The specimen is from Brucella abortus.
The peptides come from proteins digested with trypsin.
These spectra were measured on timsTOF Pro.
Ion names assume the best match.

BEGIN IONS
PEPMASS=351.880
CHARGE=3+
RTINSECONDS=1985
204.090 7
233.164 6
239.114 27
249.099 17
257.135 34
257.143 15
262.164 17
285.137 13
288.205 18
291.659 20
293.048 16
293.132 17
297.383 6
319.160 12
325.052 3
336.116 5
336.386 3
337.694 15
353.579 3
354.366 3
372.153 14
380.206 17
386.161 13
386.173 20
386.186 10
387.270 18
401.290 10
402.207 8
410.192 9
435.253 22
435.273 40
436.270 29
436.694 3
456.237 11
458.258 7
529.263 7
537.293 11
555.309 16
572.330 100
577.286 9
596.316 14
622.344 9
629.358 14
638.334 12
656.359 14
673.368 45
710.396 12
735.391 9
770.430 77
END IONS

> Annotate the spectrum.
288.205 = y2, 435.273 = y3, 572.330 = y4, 673.368 = y5, 770.430 = y6, 555.309 = y4-NH3, 656.359 = y5-NH3, 596.316 = int. PTHFI

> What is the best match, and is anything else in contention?
#1 IGIPTHFIR | confident, 99%

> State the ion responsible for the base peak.
The peak at m/z 572.330 belongs to y4, i.e. the last 4 residues (HFIR), charge 1+.